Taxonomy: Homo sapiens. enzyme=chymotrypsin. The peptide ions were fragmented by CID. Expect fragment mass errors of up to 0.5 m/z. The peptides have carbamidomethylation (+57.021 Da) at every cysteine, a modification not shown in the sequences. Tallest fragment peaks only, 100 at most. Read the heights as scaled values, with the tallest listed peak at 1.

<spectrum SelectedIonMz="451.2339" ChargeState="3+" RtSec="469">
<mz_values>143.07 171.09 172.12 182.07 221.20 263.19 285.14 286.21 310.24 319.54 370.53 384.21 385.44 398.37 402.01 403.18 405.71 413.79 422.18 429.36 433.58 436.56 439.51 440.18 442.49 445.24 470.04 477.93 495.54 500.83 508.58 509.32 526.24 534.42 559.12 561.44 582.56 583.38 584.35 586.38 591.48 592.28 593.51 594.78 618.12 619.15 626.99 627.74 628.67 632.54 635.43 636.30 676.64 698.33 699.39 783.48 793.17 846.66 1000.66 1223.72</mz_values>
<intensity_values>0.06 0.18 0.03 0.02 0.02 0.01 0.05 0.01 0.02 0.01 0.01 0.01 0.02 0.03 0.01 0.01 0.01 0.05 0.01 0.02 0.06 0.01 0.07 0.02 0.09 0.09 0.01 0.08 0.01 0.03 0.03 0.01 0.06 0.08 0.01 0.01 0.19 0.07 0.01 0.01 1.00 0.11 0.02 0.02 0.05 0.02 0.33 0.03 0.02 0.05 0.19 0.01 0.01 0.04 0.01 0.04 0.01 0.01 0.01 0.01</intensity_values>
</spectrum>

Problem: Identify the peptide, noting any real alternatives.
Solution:
#1 VANIKQDGSEKY | 99%

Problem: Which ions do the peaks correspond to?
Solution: 591.48 -> y10++, 626.99 -> y11++, 582.56 -> y10-H2O++, 171.09 -> b2+, 445.24 -> precursor-H2O+++, 534.42 -> y9++, 477.93 -> y8++, 285.14 -> b3+, 698.33 -> y6+, 398.37 -> b4+, 385.44 -> b7++, 182.07 -> y1+, 699.39 -> y6+ isotope

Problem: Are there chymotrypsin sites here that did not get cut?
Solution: None were missed.

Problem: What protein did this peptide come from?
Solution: Immunoglobulin heavy variable 3-7 (IGHV3-7, P01780), residues 67 to 78.